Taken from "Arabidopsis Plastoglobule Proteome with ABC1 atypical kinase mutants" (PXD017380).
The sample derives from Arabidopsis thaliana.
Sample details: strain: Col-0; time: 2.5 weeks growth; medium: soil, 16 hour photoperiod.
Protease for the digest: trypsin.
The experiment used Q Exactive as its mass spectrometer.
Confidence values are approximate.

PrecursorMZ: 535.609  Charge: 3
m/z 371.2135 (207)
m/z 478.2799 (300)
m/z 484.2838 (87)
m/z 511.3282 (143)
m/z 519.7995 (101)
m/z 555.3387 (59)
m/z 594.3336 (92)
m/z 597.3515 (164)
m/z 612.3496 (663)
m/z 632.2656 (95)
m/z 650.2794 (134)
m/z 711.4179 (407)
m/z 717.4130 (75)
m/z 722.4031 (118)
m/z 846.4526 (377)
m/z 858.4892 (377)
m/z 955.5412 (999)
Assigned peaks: {"y9^2+": 478.2799, "y6-H2O": 594.3336, "y6": 612.3496, "b7-H2O": 632.2656, "b7": 650.2794, "y7": 711.4179, "y8": 858.4892, "y9": 955.5412}
Interpretation: VGDSGSFPFVGALHSK (prob. 90%)
Modifications: none | Elemental formula: C73H109N19O22 | Calculated mass: 1603.7995 Da | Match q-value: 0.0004 | Neutral mass: 1603.805 Da | Stretches of unproven order: V1-F7, G11-K16